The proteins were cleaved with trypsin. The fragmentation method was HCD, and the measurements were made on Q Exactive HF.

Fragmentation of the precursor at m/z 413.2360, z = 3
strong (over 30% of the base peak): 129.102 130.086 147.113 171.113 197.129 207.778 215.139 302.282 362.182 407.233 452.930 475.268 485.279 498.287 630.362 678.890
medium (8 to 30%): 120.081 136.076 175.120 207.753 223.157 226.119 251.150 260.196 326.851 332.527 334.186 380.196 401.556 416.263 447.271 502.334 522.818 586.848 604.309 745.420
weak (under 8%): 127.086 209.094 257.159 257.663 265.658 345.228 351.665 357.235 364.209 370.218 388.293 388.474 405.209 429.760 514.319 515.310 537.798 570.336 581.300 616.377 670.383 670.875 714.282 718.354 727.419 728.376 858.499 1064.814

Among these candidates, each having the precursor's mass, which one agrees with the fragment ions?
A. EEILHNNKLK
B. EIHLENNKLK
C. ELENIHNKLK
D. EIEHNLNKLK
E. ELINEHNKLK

Option B, EIHLENNKLK. Number of matched b and y ions: 5 for A, 10 for B, 5 for C, 5 for D and 5 for E.

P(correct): 99%
Marked peaks:
129.102: y1-H2O
362.182: b3-H2O
215.139: a2
130.086: y1-NH3
147.113: y1
475.268: b4-H2O
407.233: parent-H2O^3
498.287: y8^2
260.196: y2
604.309: b5-H2O
332.527: y8^3
745.420: y6
502.334: y4
380.196: b3
388.293: y3
718.354: b6-H2O
858.499: y7
616.377: y5
370.218: y9^3
429.760: y7^2
364.209: y6-H2O^2
727.419: y6-H2O